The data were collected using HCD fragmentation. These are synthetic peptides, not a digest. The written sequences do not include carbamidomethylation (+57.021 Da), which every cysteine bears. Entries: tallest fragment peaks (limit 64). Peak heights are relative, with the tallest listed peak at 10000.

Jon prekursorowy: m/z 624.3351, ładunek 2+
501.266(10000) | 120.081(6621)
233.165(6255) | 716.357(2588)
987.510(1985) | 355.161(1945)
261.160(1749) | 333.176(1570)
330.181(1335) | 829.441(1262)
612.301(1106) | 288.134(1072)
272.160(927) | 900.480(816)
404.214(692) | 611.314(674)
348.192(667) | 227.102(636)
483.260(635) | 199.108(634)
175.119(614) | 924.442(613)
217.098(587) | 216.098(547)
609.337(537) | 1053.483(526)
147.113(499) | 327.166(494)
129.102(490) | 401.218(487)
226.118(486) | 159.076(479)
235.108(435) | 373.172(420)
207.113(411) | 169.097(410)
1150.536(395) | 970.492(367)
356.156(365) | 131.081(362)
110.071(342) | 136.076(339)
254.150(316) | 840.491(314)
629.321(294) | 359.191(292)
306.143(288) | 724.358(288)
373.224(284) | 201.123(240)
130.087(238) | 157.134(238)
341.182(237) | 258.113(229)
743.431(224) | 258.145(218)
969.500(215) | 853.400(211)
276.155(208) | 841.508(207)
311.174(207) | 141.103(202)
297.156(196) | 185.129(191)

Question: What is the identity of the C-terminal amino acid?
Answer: K (lysine).

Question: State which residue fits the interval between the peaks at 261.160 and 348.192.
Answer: A gap of 87.032 fits serine (S), residue mass 87.032.

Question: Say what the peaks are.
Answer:
- y1, 147.113
- y2, 276.155
- y3, 333.176
- y4, 404.214
- y5, 501.266
- y6, 629.321
- y7, 716.357
- y8, 829.441
- y9, 900.480
- y10, 987.510
- b2, 261.160
- b3, 348.192
- y1-H2O, 129.102
- y1-NH3, 130.087
- y2-H2O, 258.145
- y5-H2O, 483.260
- y6-H2O, 611.314
- y6-NH3, 612.301
- y10-H2O, 969.500
- y10-NH3, 970.492
- b3-H2O, 330.181
- b4-H2O, 401.218
- a2, 233.165
- internal SA-CO, 131.081
- internal PA-CO, 141.103
- internal AL-CO, 157.134
- internal SA, 159.076
- internal PA, 169.097
- internal AL, 185.129
- internal LS, 201.123
- internal FS-CO, 207.113
- internal SQ, 216.098
- internal FS-H2O, 217.098
- internal QP, 226.118
- internal FS, 235.108
- internal SAL-H2O, 254.150
- internal SAL, 272.160
- internal FSA-H2O, 288.134
- internal QPA, 297.156
- internal FSA, 306.143
- internal PAGE, 355.161
- internal SALS, 359.191
- immonium F, 120.081

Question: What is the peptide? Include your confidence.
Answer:
#1 LFSALSQPAGEK - 0.99